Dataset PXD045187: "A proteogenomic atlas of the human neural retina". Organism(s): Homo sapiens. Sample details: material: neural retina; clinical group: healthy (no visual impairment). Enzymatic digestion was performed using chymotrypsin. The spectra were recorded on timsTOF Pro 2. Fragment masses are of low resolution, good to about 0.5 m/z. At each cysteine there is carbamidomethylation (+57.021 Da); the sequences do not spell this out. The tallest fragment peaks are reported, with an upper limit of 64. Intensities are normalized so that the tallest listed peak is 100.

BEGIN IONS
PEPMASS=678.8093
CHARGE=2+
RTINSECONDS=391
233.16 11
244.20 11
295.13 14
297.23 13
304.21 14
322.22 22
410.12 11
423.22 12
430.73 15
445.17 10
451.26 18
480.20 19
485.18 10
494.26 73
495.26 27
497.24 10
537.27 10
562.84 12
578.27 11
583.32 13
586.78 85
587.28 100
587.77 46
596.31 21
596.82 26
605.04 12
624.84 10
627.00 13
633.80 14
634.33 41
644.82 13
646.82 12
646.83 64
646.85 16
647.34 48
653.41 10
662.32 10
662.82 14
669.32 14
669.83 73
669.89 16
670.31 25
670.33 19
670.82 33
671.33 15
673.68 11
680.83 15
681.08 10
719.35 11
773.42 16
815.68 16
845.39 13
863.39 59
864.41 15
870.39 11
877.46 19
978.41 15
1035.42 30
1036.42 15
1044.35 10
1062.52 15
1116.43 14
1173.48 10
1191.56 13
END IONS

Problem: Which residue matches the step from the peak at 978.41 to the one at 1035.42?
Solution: A difference of 57.01 is observed; it matches glycine (G), residue mass 57.02.

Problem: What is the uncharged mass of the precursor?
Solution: It is 1355.604 Da, since (m/z − 1.00728) × 2 gives that value.

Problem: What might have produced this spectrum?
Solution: AIHGDPKASGQEM(+15.99)
Probability correct: 0.99
Could also be: none close

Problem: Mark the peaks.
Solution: y(2) (295.13), b(3)-H2O (304.21), b(3) (322.22), y(3) (423.22), y(4) (480.20), b(5) (494.26), b(5) M+1 (495.26), y(11) 2+ (586.78), y(12)-H2O 2+ (634.33), parent-H2O 2+ (669.83), b(7) (719.35), b(8)-NH3 (773.42), y(8)-H2O (845.39), y(8) (863.39), y(8) M+1 (864.41), b(9) (877.46), y(9) (978.41), y(10) (1035.42), y(10) M+1 (1036.42), b(11) (1062.52), b(12)-H2O (1173.48), b(12) (1191.56)

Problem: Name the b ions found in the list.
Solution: b3, b5, b7, b9, b11 and b12.

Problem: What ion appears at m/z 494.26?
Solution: You are looking at b(5) at m/z 494.26, which corresponds to the first 5 residues (AIHGD), charge 1+.

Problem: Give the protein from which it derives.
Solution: Tubulin polymerization-promoting protein family member 3 (TPPP3, Q9BW30), residues 18 to 30.

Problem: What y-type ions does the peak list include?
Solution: y2, y3, y4, y8, y9, y10 and y11.